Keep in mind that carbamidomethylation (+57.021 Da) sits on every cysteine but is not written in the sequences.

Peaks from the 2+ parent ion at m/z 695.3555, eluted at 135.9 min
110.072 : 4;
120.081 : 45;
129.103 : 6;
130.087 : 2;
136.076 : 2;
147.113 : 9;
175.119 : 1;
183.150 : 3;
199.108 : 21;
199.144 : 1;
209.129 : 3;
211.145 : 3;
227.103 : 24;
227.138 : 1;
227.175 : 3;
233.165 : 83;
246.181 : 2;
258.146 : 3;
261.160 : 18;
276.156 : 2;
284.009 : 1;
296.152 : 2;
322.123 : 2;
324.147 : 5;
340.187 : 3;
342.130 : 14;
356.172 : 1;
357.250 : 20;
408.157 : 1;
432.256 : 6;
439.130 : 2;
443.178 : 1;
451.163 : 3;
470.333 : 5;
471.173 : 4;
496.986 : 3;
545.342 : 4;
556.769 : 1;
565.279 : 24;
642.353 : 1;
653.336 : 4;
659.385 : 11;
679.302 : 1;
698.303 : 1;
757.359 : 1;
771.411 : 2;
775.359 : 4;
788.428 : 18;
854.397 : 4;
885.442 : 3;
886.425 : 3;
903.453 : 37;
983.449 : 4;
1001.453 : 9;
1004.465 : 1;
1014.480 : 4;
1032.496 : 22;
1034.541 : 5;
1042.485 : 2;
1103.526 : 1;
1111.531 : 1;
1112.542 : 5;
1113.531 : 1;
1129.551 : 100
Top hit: FLPEDENLREK, 99%
Formula: C61H96N16O21 | Calculated mass: 1388.6936 Da | Backbone bonds with an ion: 9 of 10 | From protein: Aspartyl/asparaginyl beta-hydroxylase (ASPH, Q12797) | Residues: 612-622 | Protein's organism: Homo sapiens | Precursor neutral mass: 1388.696 Da | Order taken from the database: F1-L2
Peaks accounted for: 147.113 y1 | 276.156 y2 | 432.256 y3 | 545.342 y4 | 659.385 y5 | 788.428 y6 | 903.453 y7 | 1032.496 y8 | 1129.551 y9 | 565.279 y9^2 | 261.160 b2 | 129.103 y1-H2O | 130.087 y1-NH3 | 258.146 y2-H2O | 642.353 y5-NH3 | 885.442 y7-H2O | 886.425 y7-NH3 | 1014.480 y8-H2O | 1111.531 y9-H2O | 556.769 y9-NH3^2 | 233.165 a2 | 183.150 internal LP-CO | 199.108 internal PE-CO | 211.145 internal LP | 227.103 internal PE | 340.187 internal LPE | 342.130 internal PED | 471.173 internal PEDE | 698.303 internal PEDENL | 120.081 immonium F

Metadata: The sample was taken from Homo sapiens. HEK293T cell lysate digested and fractionated offline into 12 fractions; each fraction analysed by LC-MS/MS on a Q Exactive in duplicate (A/B). Experimental condition: strain: HEK293T; material: cells; method: Q Exactive, data-dependent MS/MS. Fragmented by HCD.